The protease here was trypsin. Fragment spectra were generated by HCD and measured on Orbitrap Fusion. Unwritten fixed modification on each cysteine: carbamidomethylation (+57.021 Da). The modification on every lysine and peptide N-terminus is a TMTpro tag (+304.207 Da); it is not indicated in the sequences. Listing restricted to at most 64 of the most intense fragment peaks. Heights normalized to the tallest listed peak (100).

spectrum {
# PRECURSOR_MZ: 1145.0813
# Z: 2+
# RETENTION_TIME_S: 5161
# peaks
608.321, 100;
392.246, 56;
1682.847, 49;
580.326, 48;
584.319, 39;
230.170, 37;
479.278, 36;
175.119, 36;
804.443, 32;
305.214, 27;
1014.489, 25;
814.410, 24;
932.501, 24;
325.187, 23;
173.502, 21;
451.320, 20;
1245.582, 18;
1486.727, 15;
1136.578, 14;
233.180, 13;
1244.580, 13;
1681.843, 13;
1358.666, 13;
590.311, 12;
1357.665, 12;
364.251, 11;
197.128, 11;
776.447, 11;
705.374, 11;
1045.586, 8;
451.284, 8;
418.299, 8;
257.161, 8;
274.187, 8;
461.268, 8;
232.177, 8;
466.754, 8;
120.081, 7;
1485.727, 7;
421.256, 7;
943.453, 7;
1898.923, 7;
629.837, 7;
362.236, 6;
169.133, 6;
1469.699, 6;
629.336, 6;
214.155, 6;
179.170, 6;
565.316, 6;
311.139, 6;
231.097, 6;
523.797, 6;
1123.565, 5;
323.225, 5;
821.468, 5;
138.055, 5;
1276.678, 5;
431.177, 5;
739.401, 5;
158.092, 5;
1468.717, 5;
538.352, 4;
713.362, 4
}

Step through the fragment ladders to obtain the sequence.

From precursor m/z 1145.0813 and charge 2+, the neutral mass comes to 2288.148 Da.

y ions: C-terminus first, starting mass water plus a proton (19.018):
y1 175.119: +156.101 = R
y2 274.187: +99.068 = V
y3 421.256: +147.069 = F
y4 584.319: +163.063 = Y
y5 713.362: +129.043 = E
y6 814.410: +101.048 = T
y7 943.453: +129.043 = E
y8 1014.489: +71.036 = A
y10 1244.580: +230.091 = possibly E + T, or M + V
y11 1357.665: +113.085 = L/I
y12 1485.727: +128.062 = Q
y14 1681.843: +196.116 = possibly P + V
End of the y ladder to MH+: 607.31 = a gap that this step does not resolve

Series: b; read from: N-terminus; start: a proton (1.007):
b1 392.246: +391.239 = S with the terminal +304.21
b2 479.278: +87.032 = S
b3 608.321: +129.043 = E
b4 705.374: +97.053 = P
b5 804.443: +99.069 = V
b6 932.501: +128.058 = Q
b7 1045.586: +113.085 = L/I

Together the steps give SSEPVQL[230.091]AETEYFVR, with each open stretch written as its mass. Any L could be I.

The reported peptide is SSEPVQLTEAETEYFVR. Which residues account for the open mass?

- TE: calculated 230.090, observed 230.091
Calculated mass 2288.150 Da; observed 2288.148 Da.

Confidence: 99%
Annotated peaks: 175.12 y1, 274.19 y2, 421.26 y3, 584.32 y4, 713.36 y5, 814.41 y6, 943.45 y7, 1014.49 y8, 1244.58 y10, 1357.67 y11, 1485.73 y12, 1681.84 y14, 392.25 b1, 479.28 b2, 608.32 b3, 705.37 b4, 804.44 b5, 932.50 b6, 1045.59 b7, 158.09 y1-17, 257.16 y2-17, 461.27 b2-18, 590.31 b3-18, 364.25 a1, 451.28 a2, 580.33 a3, 776.45 a5, 1136.58 precursor-17(2+), 169.13 internal PV-28, 197.13 internal PV, 231.10 internal TE, 311.14 internal YF, 325.19 internal PVQ, 431.18 internal TEAE, 120.08 imm. F, 305.21 intact tag, 1245.58 y10 isotope, 1358.67 y11 isotope